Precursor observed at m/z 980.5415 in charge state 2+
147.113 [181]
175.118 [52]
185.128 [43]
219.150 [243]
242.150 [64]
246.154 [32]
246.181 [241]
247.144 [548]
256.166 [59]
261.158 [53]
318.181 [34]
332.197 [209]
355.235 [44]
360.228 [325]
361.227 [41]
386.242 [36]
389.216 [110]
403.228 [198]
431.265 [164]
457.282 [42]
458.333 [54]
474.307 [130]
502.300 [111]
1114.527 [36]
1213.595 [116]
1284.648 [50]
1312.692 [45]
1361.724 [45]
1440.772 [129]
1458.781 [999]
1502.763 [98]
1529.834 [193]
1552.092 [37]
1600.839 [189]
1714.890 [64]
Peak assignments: y1 +K (147.113) | y2 +V (246.181) | y4 +LV (458.333) | y12 (1361.724) | y13 +P (1458.781) | y15 +AA (1600.839) | b2 +VF (247.144) | b3 +L (360.228) | b4 +A (431.265) | b5 +A (502.300) | b16 (1714.890) | y13-18 (1440.772) | a2 (219.150) | a5 (474.307) | int LA (185.128) | int LAA (256.166) | int FL (261.158) | int FLA (332.197)
Proposed peptide: VFLAAPTSSDERLDLVVK (probable)
Elemental formula: C88H146N22O28 | Theoretical neutral mass: 1959.0677 Da | Precursor mass error: +0.4 ppm | Matched intensity: 76% | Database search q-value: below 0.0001 | Protein: Tryptophan synthase alpha chain (trpA, A0AAJ5VEB7) | Precursor neutral mass: 1959.068 Da

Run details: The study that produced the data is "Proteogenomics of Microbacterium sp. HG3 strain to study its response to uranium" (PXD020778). Sample origin: Microbacterium sp. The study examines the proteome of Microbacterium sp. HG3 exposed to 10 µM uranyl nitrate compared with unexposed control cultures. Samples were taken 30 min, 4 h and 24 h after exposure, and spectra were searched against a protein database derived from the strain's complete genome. Conditions of this sample: strain: HG3. The proteins were cleaved with trypsin. Mass spectrometer used: Q Exactive HF.